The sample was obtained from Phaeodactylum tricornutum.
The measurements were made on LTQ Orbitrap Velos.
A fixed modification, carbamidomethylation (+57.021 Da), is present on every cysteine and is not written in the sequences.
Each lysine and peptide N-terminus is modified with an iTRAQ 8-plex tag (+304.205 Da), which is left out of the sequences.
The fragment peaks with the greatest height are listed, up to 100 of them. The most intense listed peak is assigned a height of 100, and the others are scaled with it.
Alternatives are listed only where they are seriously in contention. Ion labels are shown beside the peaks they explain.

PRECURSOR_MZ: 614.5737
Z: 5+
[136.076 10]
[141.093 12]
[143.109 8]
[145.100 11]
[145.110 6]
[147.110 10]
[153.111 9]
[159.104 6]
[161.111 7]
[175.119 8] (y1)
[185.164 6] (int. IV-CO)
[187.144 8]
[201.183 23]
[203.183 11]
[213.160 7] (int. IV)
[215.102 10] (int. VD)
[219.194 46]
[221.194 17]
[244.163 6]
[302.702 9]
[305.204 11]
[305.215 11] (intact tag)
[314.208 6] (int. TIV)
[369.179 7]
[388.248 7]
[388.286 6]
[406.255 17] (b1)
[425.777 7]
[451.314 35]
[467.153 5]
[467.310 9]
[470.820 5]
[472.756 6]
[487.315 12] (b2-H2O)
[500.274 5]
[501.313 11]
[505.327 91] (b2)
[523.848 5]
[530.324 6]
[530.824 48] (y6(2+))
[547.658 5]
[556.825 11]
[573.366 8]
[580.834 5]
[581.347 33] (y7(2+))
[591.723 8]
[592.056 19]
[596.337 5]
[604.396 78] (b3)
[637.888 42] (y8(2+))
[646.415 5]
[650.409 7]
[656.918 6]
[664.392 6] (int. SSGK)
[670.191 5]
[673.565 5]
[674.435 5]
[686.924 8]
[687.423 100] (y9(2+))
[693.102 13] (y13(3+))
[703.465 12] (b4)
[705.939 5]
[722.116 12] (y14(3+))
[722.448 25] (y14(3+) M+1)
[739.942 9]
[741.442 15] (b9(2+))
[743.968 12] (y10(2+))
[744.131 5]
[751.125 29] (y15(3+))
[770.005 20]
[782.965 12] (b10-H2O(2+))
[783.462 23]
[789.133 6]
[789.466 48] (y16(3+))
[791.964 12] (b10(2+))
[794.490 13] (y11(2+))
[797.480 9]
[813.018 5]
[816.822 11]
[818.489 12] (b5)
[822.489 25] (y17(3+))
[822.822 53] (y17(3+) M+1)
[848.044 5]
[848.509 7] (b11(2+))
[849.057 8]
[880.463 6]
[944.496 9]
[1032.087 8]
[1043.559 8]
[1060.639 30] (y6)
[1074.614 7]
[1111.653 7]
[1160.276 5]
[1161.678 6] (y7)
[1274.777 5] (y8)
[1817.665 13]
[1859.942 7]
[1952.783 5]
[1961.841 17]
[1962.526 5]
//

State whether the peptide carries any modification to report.
Negative.

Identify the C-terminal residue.
Arginine [R].

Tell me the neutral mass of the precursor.
It is 3067.832 Da, since (m/z − 1.00728) × 5 gives that value.

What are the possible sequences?
TVVVDSSGKTIVLTPEQVKR
Posterior probability: 99%